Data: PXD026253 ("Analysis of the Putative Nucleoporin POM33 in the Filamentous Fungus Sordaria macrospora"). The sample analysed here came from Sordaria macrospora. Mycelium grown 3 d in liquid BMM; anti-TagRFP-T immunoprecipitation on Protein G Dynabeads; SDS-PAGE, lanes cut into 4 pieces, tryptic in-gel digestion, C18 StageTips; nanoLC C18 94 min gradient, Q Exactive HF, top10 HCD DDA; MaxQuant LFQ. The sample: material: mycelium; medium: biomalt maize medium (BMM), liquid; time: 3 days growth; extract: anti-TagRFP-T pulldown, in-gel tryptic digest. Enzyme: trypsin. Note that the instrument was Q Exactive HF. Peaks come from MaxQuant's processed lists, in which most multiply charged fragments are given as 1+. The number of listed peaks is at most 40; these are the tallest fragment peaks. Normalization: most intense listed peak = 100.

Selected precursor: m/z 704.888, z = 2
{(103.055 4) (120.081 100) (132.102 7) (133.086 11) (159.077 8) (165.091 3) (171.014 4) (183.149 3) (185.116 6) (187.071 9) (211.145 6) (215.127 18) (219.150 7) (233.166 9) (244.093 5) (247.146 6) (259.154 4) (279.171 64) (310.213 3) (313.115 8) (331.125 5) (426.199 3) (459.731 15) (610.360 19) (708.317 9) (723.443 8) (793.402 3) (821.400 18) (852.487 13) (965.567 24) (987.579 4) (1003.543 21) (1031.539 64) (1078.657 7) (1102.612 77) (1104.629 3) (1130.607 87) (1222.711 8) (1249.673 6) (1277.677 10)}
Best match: DAKQ(+0.98)LHAARLER (prob. 40%); else DAKQLHAARLER selected as M+1 (prob. 10%); else none of these (prob. 50%)
Neutral mass: 1407.761 Da
What each peak is (top candidate):
159.077,a2+
187.071,b2+
426.199,b4-H2O+
852.487,y7+
965.567,y8+
1222.711,y10+